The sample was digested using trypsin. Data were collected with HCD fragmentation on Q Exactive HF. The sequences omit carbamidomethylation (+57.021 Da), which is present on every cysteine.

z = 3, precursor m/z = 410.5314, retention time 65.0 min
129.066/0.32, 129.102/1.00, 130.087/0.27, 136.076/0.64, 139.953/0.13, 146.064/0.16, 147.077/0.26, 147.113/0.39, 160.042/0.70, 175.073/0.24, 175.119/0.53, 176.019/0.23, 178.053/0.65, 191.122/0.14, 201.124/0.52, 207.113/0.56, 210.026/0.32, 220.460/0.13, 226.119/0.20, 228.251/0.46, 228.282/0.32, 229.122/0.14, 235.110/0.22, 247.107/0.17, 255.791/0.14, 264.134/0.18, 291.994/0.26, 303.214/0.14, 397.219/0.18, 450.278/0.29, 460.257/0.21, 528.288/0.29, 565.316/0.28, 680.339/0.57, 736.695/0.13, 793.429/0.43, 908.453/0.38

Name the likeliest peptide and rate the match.
SSFDLDDFKR
ID confidence: 0.99

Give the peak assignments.
175.119: y1+
303.214: y2+
450.278: y3+
565.316: y4+
680.339: y5+
793.429: y6+
397.219: y6++
908.453: y7+
175.073: b2+
147.077: a2+

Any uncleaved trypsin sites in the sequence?
Cleavage did not occur after K9; the total is 1.

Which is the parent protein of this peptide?
Elongation factor 1-gamma (LOC112463236, A0A6J1QS30, Temnothorax curvispinosus), residues 289 to 298; it is shared, with other genes numbering 1.

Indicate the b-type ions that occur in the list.
b2.

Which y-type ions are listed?
y1, y2, y3, y4, y5, y6 and y7.